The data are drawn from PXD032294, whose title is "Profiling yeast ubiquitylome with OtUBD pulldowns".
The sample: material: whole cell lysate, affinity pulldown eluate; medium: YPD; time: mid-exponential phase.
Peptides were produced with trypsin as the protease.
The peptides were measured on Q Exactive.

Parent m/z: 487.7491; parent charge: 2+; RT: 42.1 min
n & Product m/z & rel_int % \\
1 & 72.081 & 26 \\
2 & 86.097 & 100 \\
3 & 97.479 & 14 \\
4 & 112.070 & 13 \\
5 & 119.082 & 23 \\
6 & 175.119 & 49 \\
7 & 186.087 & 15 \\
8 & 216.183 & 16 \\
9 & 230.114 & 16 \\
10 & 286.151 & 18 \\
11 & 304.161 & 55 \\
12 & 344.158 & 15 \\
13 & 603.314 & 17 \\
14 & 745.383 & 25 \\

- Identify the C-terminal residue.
  R, that is, arginine.

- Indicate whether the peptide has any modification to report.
  No reportable modification.

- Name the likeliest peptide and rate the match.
  TQNVIDER
Certainty: very strong

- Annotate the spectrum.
  86.097 (L/I immonium), 304.161 (y2), 175.119 (y1), 72.081 (V immonium), 745.383 (y6), 286.151 (y2-18), 230.114 (b2), 344.158 (b3)

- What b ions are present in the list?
  b2 and b3.

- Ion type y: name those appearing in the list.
  y1, y2 and y6.

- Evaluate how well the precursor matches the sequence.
  Since the calculated m/z is 487.7487, the error works out to +0.8 ppm.

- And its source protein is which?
  U3 small nucleolar RNA-associated protein 7 (UTP7, P40055), residues 505 to 512.